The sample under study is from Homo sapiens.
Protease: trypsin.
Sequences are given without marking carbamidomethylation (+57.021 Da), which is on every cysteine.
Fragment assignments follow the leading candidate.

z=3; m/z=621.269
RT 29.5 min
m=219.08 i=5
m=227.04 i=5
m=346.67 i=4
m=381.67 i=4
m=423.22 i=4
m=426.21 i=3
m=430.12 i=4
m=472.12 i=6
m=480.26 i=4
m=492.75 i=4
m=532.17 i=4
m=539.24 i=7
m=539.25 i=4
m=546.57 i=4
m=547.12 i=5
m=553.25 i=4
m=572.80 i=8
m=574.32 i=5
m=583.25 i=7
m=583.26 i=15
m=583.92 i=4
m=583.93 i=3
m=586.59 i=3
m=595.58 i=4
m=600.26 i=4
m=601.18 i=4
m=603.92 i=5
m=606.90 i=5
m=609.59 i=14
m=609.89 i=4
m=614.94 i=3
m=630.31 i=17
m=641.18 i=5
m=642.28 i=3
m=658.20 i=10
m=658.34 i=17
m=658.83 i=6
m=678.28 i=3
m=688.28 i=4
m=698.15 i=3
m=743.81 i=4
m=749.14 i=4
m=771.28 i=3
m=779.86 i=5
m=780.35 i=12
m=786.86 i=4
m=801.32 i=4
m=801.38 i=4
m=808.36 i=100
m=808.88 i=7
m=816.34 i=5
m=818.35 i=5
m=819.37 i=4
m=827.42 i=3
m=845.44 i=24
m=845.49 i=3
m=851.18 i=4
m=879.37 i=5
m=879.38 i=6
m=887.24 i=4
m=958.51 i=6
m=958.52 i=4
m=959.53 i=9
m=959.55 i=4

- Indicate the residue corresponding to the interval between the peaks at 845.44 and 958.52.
  The gap equals 113.08 and corresponds to leucine or isoleucine (L/I), which has a residue mass of 113.08.

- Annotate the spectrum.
  630.31: y5
845.44: y7 +SK
423.22: y7(2+)
958.52: y8 +I
572.80: y9(2+) +W
658.34: y11(2+) +GN
779.86: y12(2+) +Y[+79.9663]
808.36: y13(2+) +G
539.24: y13(3+)
547.12: b4
827.42: y7-H2O
887.24: b7-NH3
219.08: a2
472.12: GY[+79.9663]GN internal
601.18: Y[+79.9663]GNW internal

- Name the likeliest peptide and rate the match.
  * DMGY[+79.9663]GNWISKPQEEK, very high